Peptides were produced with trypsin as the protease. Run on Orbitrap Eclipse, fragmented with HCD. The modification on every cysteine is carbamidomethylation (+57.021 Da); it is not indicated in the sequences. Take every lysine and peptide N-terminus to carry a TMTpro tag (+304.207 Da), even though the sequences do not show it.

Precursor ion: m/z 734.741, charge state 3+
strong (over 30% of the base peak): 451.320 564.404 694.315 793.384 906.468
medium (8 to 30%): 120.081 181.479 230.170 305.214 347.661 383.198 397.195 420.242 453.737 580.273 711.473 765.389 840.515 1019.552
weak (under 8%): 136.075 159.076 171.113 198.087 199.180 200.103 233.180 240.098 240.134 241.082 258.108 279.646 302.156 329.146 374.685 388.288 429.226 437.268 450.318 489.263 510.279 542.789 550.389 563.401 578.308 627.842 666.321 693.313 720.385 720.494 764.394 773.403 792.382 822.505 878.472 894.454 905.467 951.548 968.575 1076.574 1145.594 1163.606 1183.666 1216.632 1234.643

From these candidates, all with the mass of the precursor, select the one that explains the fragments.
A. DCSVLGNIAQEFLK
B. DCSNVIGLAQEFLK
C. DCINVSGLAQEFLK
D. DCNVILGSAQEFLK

D, sequence DCNVILGSAQEFLK. Looking at matched b and y ions, we get 9 for A, 9 for B, 10 for C and 15 for D.

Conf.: 0.99
Fragment matches: 451.320 y1, 564.404 y2, 711.473 y3, 840.515 y4, 968.575 y5, 1183.666 y8, 420.242 b1, 580.273 b2, 694.315 b3, 793.384 b4, 906.468 b5, 1019.552 b6, 1076.574 b7, 1163.606 b8, 1234.643 b9, 822.505 y4-H2O, 951.548 y5-NH3, 1145.594 b8-H2O, 1216.632 b9-H2O, 666.321 a3, 765.389 a4, 878.472 a5, 159.076 int SA, 171.113 int LG, 200.103 int AQ, 240.098 int QE-H2O, 258.108 int QE, 329.146 int AQE, 120.081 imm. F, 305.214 cleaved tag